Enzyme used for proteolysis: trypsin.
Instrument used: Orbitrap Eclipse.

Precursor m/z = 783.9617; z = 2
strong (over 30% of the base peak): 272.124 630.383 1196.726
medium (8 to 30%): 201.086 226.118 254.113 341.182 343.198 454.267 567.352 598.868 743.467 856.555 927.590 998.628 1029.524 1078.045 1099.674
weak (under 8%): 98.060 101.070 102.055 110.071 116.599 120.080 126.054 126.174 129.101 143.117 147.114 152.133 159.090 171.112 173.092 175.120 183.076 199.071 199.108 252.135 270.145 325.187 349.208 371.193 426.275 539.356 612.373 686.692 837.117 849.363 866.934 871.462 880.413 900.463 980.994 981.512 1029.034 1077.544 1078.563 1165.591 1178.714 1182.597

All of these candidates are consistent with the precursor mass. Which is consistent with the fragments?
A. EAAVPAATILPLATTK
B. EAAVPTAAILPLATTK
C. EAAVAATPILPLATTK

(B)
Compare the matched b and y ions: 11 for A, 13 for B and 10 for C.

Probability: 0.99
Ion assignments: a1 102.055 | y1-H2O 129.101 | internal AV-CO 143.117 | y1 147.114 | internal AV 171.112 | a2 173.092 | b2-H2O 183.076 | internal PT 199.108 | b2 201.086 | internal PTA-H2O 252.135 | b3-H2O 254.113 | internal PTA 270.145 | b3 272.124 | internal PTAA 341.182 | a4 343.198 | y3 349.208 | b4 371.193 | internal PTAAI 454.267 | internal PTAAIL 567.352 | y12²⁺ 598.868 | y6-H2O 612.373 | y6 630.383 | y7 743.467 | y8 856.555 | y9 927.590 | y10 998.628 | y11 1099.674 | y12-H2O 1178.714 | y12 1196.726